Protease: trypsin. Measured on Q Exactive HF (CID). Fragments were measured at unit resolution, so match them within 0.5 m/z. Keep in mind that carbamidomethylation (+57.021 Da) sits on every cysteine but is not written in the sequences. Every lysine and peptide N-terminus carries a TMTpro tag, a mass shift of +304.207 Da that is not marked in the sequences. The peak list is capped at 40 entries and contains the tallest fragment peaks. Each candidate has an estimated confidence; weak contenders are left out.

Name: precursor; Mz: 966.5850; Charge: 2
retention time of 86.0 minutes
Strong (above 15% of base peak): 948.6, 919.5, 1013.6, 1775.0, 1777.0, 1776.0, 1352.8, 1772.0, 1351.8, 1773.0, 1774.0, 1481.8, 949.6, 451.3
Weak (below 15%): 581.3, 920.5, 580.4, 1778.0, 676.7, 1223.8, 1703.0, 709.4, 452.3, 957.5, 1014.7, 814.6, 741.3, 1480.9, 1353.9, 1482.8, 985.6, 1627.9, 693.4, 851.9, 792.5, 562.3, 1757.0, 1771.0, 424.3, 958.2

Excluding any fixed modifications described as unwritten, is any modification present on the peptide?
No modifications to list.

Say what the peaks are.
y1 = 451.3 | y2 = 580.4 | y3 = 709.4 | y5 = 919.5 | y6 = 1351.8 | y6²⁺ = 676.7 | y7 = 1480.9 | b1 = 452.3 | b2 = 581.3 | b3 = 1013.6 | b5 = 1223.8 | b6 = 1352.8 | b7 = 1481.8 | y2-H2O = 562.3 | a1 = 424.3 | a3 = 985.6 | prec-H2O²⁺ = 957.5 | y5 iso1 = 920.5 | b3 iso1 = 1014.7 | b6 iso1 = 1353.9 | b7 iso1 = 1482.8

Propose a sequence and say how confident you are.
FEKPLEEK 0.99